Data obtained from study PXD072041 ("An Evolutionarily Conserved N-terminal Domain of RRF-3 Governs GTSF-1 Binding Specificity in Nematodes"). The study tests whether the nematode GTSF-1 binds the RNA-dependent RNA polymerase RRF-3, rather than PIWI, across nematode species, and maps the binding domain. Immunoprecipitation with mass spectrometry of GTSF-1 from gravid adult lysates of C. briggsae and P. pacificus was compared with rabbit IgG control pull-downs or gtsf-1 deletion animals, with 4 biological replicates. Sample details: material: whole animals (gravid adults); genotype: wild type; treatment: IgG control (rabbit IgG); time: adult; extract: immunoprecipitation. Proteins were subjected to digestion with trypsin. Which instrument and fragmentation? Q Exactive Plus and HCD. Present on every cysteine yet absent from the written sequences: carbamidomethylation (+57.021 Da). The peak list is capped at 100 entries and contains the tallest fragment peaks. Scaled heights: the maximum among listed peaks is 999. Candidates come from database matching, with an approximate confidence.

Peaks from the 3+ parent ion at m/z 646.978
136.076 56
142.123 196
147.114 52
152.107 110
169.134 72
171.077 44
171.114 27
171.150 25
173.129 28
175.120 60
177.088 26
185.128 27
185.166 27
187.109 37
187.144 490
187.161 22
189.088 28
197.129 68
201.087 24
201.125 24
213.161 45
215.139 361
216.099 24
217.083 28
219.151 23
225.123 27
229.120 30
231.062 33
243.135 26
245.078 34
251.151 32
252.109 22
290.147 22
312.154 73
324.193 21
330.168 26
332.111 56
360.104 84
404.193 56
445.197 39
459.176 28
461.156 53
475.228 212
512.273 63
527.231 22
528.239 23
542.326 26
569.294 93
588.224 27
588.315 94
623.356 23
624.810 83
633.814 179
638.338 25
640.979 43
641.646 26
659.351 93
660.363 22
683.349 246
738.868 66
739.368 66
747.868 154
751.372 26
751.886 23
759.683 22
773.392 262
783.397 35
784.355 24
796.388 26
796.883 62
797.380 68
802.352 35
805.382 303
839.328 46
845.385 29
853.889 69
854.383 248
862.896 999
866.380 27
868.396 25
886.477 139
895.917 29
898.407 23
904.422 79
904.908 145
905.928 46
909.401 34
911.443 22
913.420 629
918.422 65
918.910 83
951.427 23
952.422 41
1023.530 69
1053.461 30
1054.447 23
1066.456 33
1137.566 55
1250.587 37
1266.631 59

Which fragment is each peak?
290.15 -> y(2), 404.19 -> y(3), 475.23 -> y(4), 588.32 -> y(5), 659.35 -> y(6), 773.39 -> y(7), 886.48 -> y(8), 1023.53 -> y(9), 512.27 -> y(9)(2+), 1137.57 -> y(10), 569.29 -> y(10)(2+), 1266.63 -> y(11), 633.81 -> y(11)(2+), 683.35 -> y(12)(2+), 747.87 -> y(13)(2+), 805.38 -> y(14)(2+), 862.90 -> y(15)(2+), 913.42 -> y(16)(2+), 215.14 -> b(2), 330.17 -> b(3), 445.20 -> b(4), 802.35 -> b(7), 1053.46 -> b(9), 527.23 -> b(9)(2+), 624.81 -> y(11)-H2O(2+), 738.87 -> y(13)-H2O(2+), 739.37 -> y(13)-NH3(2+), 796.39 -> y(14)-H2O(2+), 796.88 -> y(14)-NH3(2+), 853.89 -> y(15)-H2O(2+), 854.38 -> y(15)-NH3(2+), 904.42 -> y(16)-H2O(2+), 904.91 -> y(16)-NH3(2+), 197.13 -> b(2)-H2O, 312.15 -> b(3)-H2O, 187.14 -> a(2), 640.98 -> precursor-H2O(3+), 185.13 -> int(AI), 189.09 -> int(TD-CO), 201.13 -> int(EV-CO), 217.08 -> int(TD), 229.12 -> int(EV), 231.06 -> int(DD), 245.08 -> int(DE), 251.15 -> int(HL), 252.11 -> int(NH), 332.11 -> int(TDD), 360.10 -> int(DDE), 459.18 -> int(DDEV), 461.16 -> int(TDDE), 797.38 -> y(14)-NH3(2+) isotope

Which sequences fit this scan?
LTDDEVENHLNAIANRD, probability 99%